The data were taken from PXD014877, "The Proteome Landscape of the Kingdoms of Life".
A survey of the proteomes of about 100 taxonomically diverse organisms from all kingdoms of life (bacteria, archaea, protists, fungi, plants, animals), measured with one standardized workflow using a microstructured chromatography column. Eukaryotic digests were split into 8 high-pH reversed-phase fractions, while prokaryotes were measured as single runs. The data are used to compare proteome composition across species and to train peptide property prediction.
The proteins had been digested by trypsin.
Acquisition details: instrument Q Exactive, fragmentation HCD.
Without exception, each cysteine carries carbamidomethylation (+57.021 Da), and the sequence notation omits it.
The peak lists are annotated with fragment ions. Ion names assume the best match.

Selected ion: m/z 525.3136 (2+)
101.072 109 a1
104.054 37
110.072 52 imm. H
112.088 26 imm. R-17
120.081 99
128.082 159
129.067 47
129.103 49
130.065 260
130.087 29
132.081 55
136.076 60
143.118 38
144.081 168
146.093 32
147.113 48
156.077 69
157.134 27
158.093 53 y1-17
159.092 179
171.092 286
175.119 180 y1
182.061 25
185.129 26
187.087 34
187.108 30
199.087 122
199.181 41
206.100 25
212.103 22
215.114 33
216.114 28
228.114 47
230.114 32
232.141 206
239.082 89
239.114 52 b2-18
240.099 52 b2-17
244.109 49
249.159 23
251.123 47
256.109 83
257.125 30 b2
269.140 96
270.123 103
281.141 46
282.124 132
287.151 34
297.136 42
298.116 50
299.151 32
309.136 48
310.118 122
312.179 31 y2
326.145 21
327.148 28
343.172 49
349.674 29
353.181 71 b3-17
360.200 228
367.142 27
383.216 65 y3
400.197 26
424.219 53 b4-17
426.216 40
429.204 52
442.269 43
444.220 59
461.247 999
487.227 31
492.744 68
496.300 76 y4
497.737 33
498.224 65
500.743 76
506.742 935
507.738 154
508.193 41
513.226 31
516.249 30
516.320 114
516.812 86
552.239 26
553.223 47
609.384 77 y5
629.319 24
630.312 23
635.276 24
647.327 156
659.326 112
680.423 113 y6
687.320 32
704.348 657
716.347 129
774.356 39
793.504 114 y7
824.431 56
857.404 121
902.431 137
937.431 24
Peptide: QQLALLAHR
Match confidence: probable
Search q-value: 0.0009
Protein: MCM N-terminal domain-containing protein (A0A8V0X5A6)
Position in protein: 34-42
Species: Gallus gallus